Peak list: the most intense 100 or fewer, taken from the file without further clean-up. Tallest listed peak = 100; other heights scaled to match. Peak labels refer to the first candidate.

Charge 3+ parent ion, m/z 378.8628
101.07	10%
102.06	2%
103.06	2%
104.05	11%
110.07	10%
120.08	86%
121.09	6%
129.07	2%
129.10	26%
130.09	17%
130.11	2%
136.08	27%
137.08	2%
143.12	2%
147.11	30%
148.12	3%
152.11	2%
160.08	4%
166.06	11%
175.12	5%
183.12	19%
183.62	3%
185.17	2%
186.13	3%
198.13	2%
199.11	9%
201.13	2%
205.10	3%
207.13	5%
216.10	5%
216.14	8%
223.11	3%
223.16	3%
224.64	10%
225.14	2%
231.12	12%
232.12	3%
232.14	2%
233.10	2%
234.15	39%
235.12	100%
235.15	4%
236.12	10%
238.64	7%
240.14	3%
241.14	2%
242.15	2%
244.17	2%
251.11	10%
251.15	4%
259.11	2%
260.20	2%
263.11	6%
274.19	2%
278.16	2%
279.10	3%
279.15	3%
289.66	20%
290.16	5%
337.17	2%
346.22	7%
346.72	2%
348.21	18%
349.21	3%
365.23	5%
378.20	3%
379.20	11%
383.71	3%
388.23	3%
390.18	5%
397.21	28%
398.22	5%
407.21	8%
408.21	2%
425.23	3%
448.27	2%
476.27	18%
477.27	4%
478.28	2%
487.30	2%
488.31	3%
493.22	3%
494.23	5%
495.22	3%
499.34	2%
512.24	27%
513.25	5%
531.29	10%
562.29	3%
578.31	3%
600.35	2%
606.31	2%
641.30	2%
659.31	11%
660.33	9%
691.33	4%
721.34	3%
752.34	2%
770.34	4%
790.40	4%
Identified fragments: imm. Q (101.07), imm. H (110.07), imm. F (120.08), imm. F+i (121.09), y1-H2O (129.10), y1-NH3 (130.09), y1-H2O+i (130.11), imm. Y (136.08), imm. Y+i (137.08), y1 (147.11), y1+i (148.12), y3(2+) (199.11), a2 (207.13), y2-H2O (216.14), YS-CO internal (223.11), HI-CO internal (223.16), YS-H2O internal (233.10), y2 (234.15), b2 (235.12), b2+i (236.12), b4(2+) (238.64), IQ internal (242.15), YS internal (251.11), HI internal (251.15), FD internal (263.11), DY internal (279.10), b3 (348.21), b3+i (349.21), y3-H2O (379.20), y3 (397.21), y3+i (398.22), a4 (448.27), b4 (476.27), b4+i (477.27), b4+2i (478.28), y4-H2O (494.23), y4-NH3 (495.22), y4 (512.24), y4+i (513.25), b5-NH3 (606.31), y5-H2O (641.30), y5 (659.31), b6-NH3 (721.34), y6-NH3 (770.34)
Suggested sequence: PHIQFDYSK
Match confidence: 99%
Mods: none; Chemical formula: C53H75N13O15; Calculated mass: 1133.5506 Da; Precursor mass error: +14.1 ppm; Share of listed intensity explained: 70%; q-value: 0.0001

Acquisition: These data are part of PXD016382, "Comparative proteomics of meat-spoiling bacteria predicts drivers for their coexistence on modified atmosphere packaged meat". Experimental condition: material: bacterial cells; medium: meat simulation medium; time: exponential growth phase. Cleavage enzyme: trypsin. Mass spectrometer: Q Exactive HF-X. Fragmentation method: HCD.